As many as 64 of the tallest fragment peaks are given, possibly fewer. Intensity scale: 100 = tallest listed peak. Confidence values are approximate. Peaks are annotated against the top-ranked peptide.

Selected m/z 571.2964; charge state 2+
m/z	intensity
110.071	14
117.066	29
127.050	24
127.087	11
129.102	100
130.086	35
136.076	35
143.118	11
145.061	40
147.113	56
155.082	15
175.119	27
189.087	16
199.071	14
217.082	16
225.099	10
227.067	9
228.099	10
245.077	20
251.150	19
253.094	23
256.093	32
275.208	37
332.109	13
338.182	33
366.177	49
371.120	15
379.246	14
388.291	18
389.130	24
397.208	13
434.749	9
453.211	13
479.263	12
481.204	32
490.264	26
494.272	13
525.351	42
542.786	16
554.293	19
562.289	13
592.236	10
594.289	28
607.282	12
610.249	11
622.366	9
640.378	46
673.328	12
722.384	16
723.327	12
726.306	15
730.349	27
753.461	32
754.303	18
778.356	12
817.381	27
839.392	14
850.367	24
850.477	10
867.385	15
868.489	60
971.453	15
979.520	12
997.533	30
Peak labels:
  147.113 y_1
  275.208 y_2
  388.291 y_3
  525.351 y_4
  640.378 y_5
  753.461 y_6
  868.489 y_7
  434.749 y_7^2+
  997.533 y_8
  542.786 y_9^2+
  145.061 b_2
  389.130 b_4
  754.303 b_7
  867.385 b_8
  129.102 y_1-18
  130.086 y_1-17
  622.366 y_5-18
  850.477 y_7-18
  979.520 y_8-18
  490.264 y_8-18^2+
  127.050 b_2-18
  256.093 b_3-18
  371.120 b_4-18
  117.066 a_2
  726.306 a_7
  839.392 a_8
  562.289 prec-18^2+
  189.087 internal SE-28
  199.071 internal SE-18
  217.082 internal SE
  225.099 internal DH-28
  227.067 internal ED-18
  245.077 internal ED
  251.150 internal HL
  253.094 internal DH
  332.109 internal SED
  366.177 internal IDH
  379.246 internal HLK
  479.263 internal IDHL
  481.204 internal DIDH
  494.272 internal DHLK
  110.071 immonium H
Putative peptide: GSEDIDHLKK
ID confidence: near certain, 99%
Other candidates: none in contention
Chemical formula: C48H80N14O18 | Error: +0.7 ppm | Explained intensity: 73% | Taxon: Homo sapiens

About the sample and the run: Sample organism: Homo sapiens. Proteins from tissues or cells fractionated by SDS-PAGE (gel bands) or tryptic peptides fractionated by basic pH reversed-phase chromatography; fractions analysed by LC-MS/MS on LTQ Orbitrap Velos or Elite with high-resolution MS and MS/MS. Sample conditions: clinical group: histologically normal; time: adult; material: testis; extract: basic reversed-phase peptide fractionation; method: basic reversed-phase fractionation, LTQ Orbitrap Elite; fraction: 12. Protein cleavage by trypsin. The technique used to fragment the peptides was HCD.